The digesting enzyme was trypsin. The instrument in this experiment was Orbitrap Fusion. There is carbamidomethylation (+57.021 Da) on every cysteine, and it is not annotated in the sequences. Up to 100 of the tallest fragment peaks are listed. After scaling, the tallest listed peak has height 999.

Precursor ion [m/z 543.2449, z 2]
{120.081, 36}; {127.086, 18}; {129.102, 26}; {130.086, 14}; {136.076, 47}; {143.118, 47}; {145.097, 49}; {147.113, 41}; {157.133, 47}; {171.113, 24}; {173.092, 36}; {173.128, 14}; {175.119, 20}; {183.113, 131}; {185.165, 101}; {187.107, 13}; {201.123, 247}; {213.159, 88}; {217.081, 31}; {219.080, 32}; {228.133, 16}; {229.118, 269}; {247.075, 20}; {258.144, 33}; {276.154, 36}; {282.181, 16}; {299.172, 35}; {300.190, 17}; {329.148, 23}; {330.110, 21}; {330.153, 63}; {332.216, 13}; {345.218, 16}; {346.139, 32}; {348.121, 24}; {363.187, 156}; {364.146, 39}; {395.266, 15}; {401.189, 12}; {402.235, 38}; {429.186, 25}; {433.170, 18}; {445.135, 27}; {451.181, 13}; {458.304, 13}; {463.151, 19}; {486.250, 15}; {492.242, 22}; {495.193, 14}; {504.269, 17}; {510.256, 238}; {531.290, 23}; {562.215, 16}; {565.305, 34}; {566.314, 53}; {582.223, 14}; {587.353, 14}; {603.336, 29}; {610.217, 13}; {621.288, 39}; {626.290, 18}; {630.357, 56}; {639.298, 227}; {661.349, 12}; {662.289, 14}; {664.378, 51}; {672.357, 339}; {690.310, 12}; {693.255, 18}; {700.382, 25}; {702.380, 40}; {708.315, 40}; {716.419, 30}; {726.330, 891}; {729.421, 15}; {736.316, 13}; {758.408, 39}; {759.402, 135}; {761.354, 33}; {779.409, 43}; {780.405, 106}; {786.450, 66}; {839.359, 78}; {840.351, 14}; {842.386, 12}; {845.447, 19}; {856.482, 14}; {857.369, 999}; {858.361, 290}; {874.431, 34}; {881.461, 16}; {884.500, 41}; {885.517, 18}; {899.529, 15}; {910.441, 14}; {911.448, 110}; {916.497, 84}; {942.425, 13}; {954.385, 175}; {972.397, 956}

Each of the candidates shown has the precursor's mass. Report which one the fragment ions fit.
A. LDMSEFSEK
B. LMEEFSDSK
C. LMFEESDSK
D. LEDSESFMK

LDMSEFSEK, option A. The number of matched b and y ions is 10 for A, 2 for B, 2 for C and 2 for D.

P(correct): 0.99
Peak annotations: immonium F 120.081, y_1-H2O 129.102, y_1-NH3 130.086, y_1 147.113, a_2 201.123, int(SE) 217.081, int(MS) 219.080, b_2 229.118, int(DM) 247.075, y_2-H2O 258.144, y_2 276.154, int(MSE-H2O) 330.110, int(MSE) 348.121, y_3 363.187, y_7^2 429.186, int(SEFS) 451.181, int(DMSE) 463.151, y_4-H2O 492.242, int(MSEF) 495.193, y_4 510.256, y_5-H2O 621.288, y_5 639.298, y_6-H2O 708.315, y_6 726.330, y_7-H2O 839.359, y_7-NH3 840.351, y_7 857.369, y_8-H2O 954.385, y_8 972.397